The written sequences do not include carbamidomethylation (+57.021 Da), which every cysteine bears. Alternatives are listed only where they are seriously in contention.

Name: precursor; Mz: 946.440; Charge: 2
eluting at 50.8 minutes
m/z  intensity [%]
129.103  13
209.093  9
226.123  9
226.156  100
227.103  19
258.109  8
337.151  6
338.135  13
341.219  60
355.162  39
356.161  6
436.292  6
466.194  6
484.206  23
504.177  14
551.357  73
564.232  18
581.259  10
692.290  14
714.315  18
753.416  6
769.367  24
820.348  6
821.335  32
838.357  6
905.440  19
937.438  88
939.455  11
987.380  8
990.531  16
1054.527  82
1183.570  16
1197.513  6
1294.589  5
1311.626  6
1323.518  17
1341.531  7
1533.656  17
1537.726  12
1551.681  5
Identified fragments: y3 at 341.219, y5 at 551.357, y7 at 753.416, y10 at 1054.527, y11 at 1183.570, y12 at 1311.626, y14 at 1537.726, y14++ at 769.367, b3 at 355.162, b5 at 581.259, b7 at 838.357, b12 at 1341.531, b14 at 1551.681, y2-H2O at 226.156, y4-H2O at 436.292, y9-H2O at 939.455, y10-CH4SO at 990.531, b2-NH3 at 209.093, b3-H2O at 337.151, b3-NH3 at 338.135, b5-NH3 at 564.232, b6-NH3 at 692.290, b7-H2O at 820.348, b7-NH3 at 821.335, b12-H2O at 1323.518, b14-H2O at 1533.656, precursor-H2O++ at 937.438, internal PE at 227.103, internal EQ at 258.109, internal EPEQ at 484.206, internal PGM[Oxidation]SD at 504.177
Likeliest peptide: QPEPEQEPGM[Oxidation]SDPLPKP
Chance of being right: 0.60
Other candidates: QPEPEQEP[Oxidation]GMSDPLPKP, probability 0.40
These differ only in where the modification sits.
Species: Homo sapiens

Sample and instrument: Sample from Homo sapiens. Experimental condition: material: tracheal aspirate; clinical group: intubated premature infant with lung injury. The protease here was trypsin. Instrument: Q Exactive (fragmentation by HCD).